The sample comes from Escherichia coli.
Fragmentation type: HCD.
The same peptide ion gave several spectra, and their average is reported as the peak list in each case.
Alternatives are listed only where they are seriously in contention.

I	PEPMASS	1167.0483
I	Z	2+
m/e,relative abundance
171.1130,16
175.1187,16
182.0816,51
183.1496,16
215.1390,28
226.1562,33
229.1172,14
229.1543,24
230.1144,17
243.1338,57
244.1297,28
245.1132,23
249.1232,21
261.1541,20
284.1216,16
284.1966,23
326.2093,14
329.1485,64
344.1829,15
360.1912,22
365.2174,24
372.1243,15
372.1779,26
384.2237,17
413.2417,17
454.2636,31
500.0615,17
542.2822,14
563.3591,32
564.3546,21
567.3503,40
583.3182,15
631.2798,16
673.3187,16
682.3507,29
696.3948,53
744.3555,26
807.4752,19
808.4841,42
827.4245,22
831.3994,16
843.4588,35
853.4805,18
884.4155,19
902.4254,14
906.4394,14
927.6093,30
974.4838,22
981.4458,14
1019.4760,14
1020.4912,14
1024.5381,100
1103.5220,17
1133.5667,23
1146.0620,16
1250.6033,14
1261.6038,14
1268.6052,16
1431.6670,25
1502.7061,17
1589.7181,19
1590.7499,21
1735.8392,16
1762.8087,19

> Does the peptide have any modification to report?
No, nothing to report.

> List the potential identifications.
GLIEEMASAYEDPKEVIEFY
Probability correct: 0.99

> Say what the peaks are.
y1: 182.0816
y2: 329.1485
y8: 1024.5381
y10: 1268.6052
y11: 1431.6670
y12: 1502.7061
y13: 1589.7181
b2: 171.1130
b3: 284.1966
b4: 413.2417
b5: 542.2822
b6: 673.3187
b7: 744.3555
b8: 831.3994
b9: 902.4254
b16: 1762.8087
y10-H2O: 1250.6033
b9-H2O: 884.4155
int. ASA: 230.1144
int. IEE: 372.1779
int. PKEV: 454.2636
int. PKEVI: 567.3503
int. PKEVIE: 696.3948

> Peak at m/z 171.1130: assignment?
Ion: b2. m/z: 171.1130. Corresponds to the first 2 residues (GL), charge 1+.

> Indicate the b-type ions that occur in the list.
b2, b3, b4, b5, b6, b7, b8, b9 and b16.